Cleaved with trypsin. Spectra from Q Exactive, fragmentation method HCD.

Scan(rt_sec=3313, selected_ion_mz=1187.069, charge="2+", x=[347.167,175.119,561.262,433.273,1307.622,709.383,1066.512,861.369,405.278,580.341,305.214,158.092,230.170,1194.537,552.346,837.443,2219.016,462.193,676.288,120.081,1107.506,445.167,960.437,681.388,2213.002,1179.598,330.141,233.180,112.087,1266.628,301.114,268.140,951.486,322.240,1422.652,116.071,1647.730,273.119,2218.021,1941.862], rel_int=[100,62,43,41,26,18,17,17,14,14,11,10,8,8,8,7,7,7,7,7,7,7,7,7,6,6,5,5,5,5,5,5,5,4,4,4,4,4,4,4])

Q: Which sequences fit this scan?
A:
1) [TMTpro]-QFEQNDLSFVGQDVDGDR (near certain, 99%)

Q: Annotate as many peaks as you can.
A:
* 175.119 = y1
* 347.167 = y3
* 462.193 = y4
* 561.262 = y5
* 676.288 = y6
* 861.369 = y8
* 960.437 = y9
* 1107.506 = y10
* 1194.537 = y11
* 1307.622 = y12
* 1422.652 = y13
* 433.273 = b1
* 580.341 = b2
* 709.383 = b3
* 837.443 = b4
* 951.486 = b5
* 1066.512 = b6
* 1179.598 = b7
* 1266.628 = b8
* 158.092 = y1-NH3
* 273.119 = y2-NH3
* 330.141 = y3-NH3
* 445.167 = y4-NH3
* 1647.730 = y15-NH3
* 405.278 = a1
* 552.346 = a2
* 681.388 = a3
* 301.114 = int GQD
* 112.087 = immonium R-NH3
* 120.081 = immonium F
* 305.214 = intact tag

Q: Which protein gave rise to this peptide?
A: CTP synthase 2 (CTPS2, Q9NRF8), residues 491 to 508.

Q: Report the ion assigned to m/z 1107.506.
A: m/z 1107.506 represents y10, namely the last 10 residues (FVGQDVDGDR), charge 1+.